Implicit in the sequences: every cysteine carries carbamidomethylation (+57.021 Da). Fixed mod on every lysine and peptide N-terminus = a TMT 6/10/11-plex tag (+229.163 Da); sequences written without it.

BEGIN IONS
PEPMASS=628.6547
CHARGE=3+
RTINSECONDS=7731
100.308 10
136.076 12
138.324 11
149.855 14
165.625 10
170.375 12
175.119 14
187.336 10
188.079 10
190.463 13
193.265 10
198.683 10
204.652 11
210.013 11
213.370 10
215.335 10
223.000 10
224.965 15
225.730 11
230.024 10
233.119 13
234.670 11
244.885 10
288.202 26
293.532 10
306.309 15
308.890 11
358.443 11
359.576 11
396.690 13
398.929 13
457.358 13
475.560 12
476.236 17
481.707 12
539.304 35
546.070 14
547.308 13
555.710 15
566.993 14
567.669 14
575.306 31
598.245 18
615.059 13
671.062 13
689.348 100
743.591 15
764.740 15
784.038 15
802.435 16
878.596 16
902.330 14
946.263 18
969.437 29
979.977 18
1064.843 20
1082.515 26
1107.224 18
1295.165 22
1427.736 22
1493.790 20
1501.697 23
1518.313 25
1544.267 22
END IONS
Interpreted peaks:
175.119 y1+
288.202 y2+
539.304 y4+
969.437 y8+
1082.515 y9+
476.236 b2+
575.306 b3+
689.348 b4+
802.435 b5+
547.308 a3+
Putative peptide: DMVNILEGEDHNIR
Estimated confidence: high, 99%
Close rivals: none
Intensity explained: 29%; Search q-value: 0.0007; Order taken from the database: D1-M2, E7-D10, H11-N12

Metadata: Origin (species): Mytilus galloprovincialis. Sample conditions: run type: fraction series; material: gills; mixed conditions: control, solvent control (acetone) and TDCPP 10 µg/L at 7 and 28 days; extract: high pH reversed-phase peptide fraction; fraction: fraction 1. Protease: trypsin. The instrument in this experiment was LTQ Orbitrap Elite.